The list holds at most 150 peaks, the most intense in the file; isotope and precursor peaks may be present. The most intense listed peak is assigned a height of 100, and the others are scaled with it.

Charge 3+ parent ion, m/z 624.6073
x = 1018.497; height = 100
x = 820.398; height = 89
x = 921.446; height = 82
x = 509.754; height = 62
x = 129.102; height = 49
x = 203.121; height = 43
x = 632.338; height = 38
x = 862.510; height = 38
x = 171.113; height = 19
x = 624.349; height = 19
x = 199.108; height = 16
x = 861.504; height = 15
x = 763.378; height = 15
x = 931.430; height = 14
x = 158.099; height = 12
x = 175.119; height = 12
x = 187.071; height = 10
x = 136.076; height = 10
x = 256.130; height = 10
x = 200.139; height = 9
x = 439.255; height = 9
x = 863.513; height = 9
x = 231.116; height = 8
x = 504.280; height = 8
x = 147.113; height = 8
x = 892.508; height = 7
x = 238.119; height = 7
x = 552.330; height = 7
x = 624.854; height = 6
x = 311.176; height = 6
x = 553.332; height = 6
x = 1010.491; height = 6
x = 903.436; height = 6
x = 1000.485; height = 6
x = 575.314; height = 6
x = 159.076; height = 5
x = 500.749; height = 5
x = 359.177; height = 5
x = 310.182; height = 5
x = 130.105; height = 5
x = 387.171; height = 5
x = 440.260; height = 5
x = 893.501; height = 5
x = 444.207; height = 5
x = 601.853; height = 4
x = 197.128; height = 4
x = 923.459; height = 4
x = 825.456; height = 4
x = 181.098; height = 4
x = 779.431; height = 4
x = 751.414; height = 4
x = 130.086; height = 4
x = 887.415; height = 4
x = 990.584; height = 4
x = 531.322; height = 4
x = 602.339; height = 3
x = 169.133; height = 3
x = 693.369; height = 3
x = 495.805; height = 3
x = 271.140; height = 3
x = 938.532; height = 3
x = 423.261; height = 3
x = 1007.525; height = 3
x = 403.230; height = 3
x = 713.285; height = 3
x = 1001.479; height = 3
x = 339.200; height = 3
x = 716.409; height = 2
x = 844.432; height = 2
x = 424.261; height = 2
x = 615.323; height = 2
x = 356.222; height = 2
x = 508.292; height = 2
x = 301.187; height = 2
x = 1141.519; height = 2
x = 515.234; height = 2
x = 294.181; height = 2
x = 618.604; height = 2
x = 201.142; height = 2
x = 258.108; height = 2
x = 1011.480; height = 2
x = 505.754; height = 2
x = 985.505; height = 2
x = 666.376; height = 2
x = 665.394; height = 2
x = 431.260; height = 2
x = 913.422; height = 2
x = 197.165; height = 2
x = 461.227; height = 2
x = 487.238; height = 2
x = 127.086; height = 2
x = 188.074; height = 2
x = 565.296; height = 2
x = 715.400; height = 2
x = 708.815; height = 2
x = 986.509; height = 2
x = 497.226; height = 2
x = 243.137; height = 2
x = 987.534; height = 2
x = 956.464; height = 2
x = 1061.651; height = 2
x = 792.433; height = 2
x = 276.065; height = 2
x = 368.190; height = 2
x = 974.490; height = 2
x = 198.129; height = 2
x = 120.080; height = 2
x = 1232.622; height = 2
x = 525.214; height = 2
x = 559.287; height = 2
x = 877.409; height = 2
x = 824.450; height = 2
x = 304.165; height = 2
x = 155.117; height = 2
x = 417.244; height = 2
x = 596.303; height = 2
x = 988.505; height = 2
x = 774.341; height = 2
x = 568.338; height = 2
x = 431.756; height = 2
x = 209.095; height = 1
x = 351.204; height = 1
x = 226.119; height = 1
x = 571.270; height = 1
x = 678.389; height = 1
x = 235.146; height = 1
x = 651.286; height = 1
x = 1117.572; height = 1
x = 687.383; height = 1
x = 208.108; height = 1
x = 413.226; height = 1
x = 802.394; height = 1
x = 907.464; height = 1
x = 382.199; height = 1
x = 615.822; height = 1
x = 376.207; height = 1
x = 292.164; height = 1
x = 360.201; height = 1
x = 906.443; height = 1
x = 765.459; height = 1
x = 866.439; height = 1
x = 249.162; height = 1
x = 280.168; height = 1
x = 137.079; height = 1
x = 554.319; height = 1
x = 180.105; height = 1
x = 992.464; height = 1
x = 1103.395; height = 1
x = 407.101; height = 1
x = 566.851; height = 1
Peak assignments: 175.119 -> y1 | 403.230 -> y3 | 531.322 -> y4 | 751.414 -> y6 | 376.207 -> y6²⁺ | 866.439 -> y7 | 923.459 -> y8 | 1010.491 -> y9 | 505.754 -> y9²⁺ | 1141.519 -> y10 | 571.270 -> y10²⁺ | 651.286 -> y11²⁺ | 226.119 -> b2 | 906.443 -> y8-NH3 | 992.464 -> y9-H2O | 497.226 -> y9-NH3²⁺ | 208.108 -> b2-H2O | 209.095 -> b2-NH3 | 713.285 -> b6-H2O | 1103.395 -> b10-H2O | 618.604 -> prec-H2O³⁺ | 136.076 -> imm. Y | 137.079 -> imm. Y+i
Match: QPVMDC[Carbamidomethyl]MSGDGYKLDR - 90%
PTMs: carbamidomethylation on C6
Formula: C76H122N22O27S3
Calculated mass: 1870.8012 Da
Precursor error: -0.6 ppm
Share of listed intensity explained: 7%
Protein match: Bile salt export pump (Abcb11, Q9QY30)
Neutral mass: 1870.800 Da
Likely co-fragmented peptide: MVPTGMGASLER/2 at m/z 624.81, with 231.116 -> b2 | 417.244 -> y3 | 504.280 -> y4 | 575.314 -> y5 | 632.338 -> y6 | 763.378 -> y7 | 820.398 -> y8 | 921.446 -> y9 | 1018.497 -> y10 | 1117.572 -> y11

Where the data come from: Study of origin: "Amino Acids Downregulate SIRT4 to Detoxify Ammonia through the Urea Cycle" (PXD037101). This one is from Mus musculus. Recorded for this sample: material: liver; extract: carbamyl-lysine peptide immunoenrichment. Enzymatic digestion was performed using trypsin. Instrument used: Orbitrap Fusion Lumos. Fragmentation used: HCD.